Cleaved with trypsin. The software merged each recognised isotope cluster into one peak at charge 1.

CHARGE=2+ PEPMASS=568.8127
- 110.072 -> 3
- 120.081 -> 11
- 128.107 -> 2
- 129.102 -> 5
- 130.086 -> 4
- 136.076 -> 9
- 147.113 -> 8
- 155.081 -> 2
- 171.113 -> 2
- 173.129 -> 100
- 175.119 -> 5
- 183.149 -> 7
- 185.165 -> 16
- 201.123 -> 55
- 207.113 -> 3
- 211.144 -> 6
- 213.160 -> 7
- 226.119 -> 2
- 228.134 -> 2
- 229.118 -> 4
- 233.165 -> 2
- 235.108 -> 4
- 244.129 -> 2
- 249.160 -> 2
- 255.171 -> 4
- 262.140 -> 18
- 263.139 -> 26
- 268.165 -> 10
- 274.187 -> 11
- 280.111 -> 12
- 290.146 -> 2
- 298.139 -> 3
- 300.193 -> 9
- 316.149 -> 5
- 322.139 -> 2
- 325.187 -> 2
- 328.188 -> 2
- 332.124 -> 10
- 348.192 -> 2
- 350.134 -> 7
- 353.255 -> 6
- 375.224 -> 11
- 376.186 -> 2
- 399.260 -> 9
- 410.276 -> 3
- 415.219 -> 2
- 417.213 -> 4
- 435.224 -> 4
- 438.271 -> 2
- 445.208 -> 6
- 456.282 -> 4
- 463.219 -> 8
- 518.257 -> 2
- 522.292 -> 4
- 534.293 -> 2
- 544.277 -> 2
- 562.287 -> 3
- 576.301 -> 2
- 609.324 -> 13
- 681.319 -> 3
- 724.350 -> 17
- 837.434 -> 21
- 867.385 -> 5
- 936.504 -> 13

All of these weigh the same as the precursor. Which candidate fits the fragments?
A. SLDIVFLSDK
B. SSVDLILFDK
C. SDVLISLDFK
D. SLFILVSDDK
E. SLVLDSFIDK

E fits best. Compare the matched b and y ions: 6 for A, 3 for B, 4 for C, 5 for D and 10 for E.

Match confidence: very strong
Matched peaks: 147.113 is y1, 262.140 is y2, 375.224 is y3, 522.292 is y4, 609.324 is y5, 724.350 is y6, 837.434 is y7, 936.504 is y8, 201.123 is b2, 300.193 is b3, 129.102 is y1-H2O, 130.086 is y1-NH3, 244.129 is y2-H2O, 173.129 is a2, 185.165 is int LV-CO, 207.113 is int SF-CO, 213.160 is int LV, 229.118 is int LD, 235.108 is int SF, 298.139 is int LDS-H2O, 316.149 is int LDS, 328.188 is int VLD, 332.124 is int DSF-H2O, 348.192 is int SFI, 350.134 is int DSF, 376.186 is int FID, 415.219 is int VLDS, 463.219 is int LDSF, 120.081 is Imm-F